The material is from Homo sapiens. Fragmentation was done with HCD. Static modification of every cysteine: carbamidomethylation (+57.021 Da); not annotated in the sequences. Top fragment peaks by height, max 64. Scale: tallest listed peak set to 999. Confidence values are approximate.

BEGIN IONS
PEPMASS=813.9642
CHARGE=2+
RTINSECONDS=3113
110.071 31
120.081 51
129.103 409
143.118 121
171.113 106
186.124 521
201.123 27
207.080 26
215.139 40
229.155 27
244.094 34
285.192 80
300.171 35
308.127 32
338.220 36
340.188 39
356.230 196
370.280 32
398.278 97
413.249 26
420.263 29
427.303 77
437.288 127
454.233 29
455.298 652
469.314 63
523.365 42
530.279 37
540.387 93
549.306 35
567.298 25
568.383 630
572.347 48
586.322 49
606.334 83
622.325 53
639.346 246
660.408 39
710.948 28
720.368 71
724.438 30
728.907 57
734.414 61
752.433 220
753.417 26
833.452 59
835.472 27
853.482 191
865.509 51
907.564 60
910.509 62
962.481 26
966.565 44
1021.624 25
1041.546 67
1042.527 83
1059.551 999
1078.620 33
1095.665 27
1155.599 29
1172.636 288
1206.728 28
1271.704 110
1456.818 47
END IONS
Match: AVGKVIPELNGKLTGM 99%
Mods: none; Chemical formula: C72H127N19O21S; Calculated monoisotopic mass: 1625.9175 Da; Share of listed intensity explained: 75%; Backbone bonds with an ion: 11 of 15; Protein match: Glyceraldehyde-3-phosphate dehydrogenase (GAPDH, P04406); Protein's organism: Homo sapiens; Precursor neutral mass: 1625.914 Da; Order not shown by the fragments: A1-V2, G3-K4, P7-E8, G15-M16
Fragment matches: 143.118 -> a2, 171.113 -> b2, 186.124 -> int. GK, 207.080 -> y2, 215.139 -> int. LT, 285.192 -> int. VGK, 308.127 -> y3, 338.220 -> b4-H2O, 340.188 -> int. IPE, 356.230 -> b4, 398.278 -> int. GKVI, 413.249 -> int. LNGK, 427.303 -> a5, 437.288 -> b5-H2O, 454.233 -> int. PELN, 455.298 -> b5, 530.279 -> y10++, 540.387 -> a6, 549.306 -> y5, 568.383 -> b6, 606.334 -> y6, 639.346 -> int. PELNGK, 660.408 -> b13++, 720.368 -> y7, 728.907 -> y14++, 833.452 -> y8, 907.564 -> b9, 1041.546 -> y10-H2O, 1042.527 -> y10-NH3, 1059.551 -> y10, 1078.620 -> b11, 1155.599 -> y11-NH3, 1172.636 -> y11, 1206.728 -> b12, 1271.704 -> y12, 1456.818 -> y14